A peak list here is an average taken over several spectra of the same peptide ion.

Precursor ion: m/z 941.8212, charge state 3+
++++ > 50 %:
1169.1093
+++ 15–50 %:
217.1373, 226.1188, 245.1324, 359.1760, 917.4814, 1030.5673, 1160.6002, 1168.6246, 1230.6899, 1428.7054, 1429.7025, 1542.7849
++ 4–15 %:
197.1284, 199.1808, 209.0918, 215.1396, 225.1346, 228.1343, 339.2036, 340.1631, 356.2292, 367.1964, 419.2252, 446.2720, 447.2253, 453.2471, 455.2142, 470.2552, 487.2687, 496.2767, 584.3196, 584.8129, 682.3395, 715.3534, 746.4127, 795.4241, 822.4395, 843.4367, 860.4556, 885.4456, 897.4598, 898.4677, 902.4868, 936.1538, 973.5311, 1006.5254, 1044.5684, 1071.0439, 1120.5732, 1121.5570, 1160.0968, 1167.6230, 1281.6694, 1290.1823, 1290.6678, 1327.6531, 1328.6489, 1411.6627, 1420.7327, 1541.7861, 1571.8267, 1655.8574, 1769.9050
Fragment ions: 446.27 is y4, 746.41 is y8, 860.46 is y9, 917.48 is y10, 1030.57 is y11, 1167.62 is y12, 1327.65 is y13, 1428.71 is y14, 1541.79 is y15, 1769.91 is y17, 885.45 is y17++, 1006.53 is y19++, 1071.04 is y20++, 1120.57 is y21++, 1169.11 is y22++, 822.44 is y23+++, 1290.18 is y24++, 245.13 is b2, 359.18 is b3, 487.27 is b4, 584.32 is b5, 897.46 is b15++, 843.44 is y9-NH3, 1411.66 is y14-NH3, 1160.10 is y22-H2O++, 1160.60 is y22-NH3++, 1281.67 is y24-NH3++, 217.14 is a2, 936.15 is precursor-NH3+++, 197.13 is internal-PV, 215.14 is internal-IT, 228.13 is internal-LN, 356.23 is internal-LNK, 455.21 is internal-PVEE, 1290.67 is y24++ isotope, 1328.65 is y13 isotope, 1429.70 is y14 isotope, 1542.78 is y15 isotope
Best candidate: MLNKPVEELN(+0.98)IITC(+57.02)HLGNGGSVSAIR (99%)
Explained intensity: 66%
Bonds covered: 16 of 25
Species: Escherichia coli
Residues whose order the peaks leave open: M1-L2, E8-L9, N10-I11, G19-V22, S23-R26

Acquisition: The sample analysed here came from Escherichia coli. The experiment used HCD for fragmentation.